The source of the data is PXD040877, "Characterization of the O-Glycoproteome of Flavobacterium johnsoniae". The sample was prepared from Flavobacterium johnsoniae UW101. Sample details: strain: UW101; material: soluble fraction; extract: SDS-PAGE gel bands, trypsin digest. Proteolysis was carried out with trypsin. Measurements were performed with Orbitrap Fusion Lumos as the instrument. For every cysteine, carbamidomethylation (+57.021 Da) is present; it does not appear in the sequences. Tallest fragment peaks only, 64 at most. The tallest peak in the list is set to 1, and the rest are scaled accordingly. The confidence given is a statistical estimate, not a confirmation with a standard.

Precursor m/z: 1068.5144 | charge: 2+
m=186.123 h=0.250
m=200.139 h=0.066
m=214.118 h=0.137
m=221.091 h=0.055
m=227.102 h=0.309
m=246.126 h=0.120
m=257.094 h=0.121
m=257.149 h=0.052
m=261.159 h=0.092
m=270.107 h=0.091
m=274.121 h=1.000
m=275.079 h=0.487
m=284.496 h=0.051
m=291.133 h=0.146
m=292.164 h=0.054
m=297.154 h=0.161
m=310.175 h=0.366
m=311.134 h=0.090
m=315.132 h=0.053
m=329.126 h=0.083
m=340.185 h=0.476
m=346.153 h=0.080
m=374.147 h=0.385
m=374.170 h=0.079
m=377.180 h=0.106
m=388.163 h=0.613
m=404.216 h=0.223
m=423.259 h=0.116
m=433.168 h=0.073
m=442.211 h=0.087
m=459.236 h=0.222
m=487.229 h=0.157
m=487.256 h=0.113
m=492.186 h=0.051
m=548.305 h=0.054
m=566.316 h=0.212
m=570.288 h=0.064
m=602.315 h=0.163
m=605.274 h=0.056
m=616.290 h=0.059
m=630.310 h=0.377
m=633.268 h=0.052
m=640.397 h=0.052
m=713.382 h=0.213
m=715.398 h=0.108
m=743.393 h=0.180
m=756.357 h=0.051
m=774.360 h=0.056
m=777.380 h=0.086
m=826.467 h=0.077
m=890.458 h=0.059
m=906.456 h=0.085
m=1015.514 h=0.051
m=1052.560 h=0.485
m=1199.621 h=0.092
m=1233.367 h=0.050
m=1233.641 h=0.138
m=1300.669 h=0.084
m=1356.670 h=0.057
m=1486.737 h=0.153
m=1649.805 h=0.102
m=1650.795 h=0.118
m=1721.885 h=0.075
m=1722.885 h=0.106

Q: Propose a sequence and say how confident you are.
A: LCNVYGETFPELFE[Methyl]IYK
Chance of being right: 90%
Runners-up: n/a

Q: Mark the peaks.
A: a2 246.13 | b2 274.12 | y2-H2O 292.16 | y2 310.18 | int PEL 340.19 | int CNV 374.15 | int FPE 374.17 | int NVY 377.18 | b3 388.16 | int LFE[Methyl] 404.22 | y3 423.26 | a4 459.24 | b4 487.23 | int FPEL 487.26 | y4-H2O 548.31 | y4 566.32 | int PELFE[Methyl] 630.31 | b5-NH3 633.27 | y5 713.38 | int PELFE[Methyl]I 743.39 | y6 826.47 | y8 1052.56 | y9 1199.62 | y10 1300.67 | y12 1486.74 | y13 1649.81 | y13 isotope 1650.80

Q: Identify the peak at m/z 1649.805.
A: mz=1649.805; ion=y13; description=the last 13 residues (YGETFPELFEIYK), charge 1+

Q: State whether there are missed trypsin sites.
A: There are none.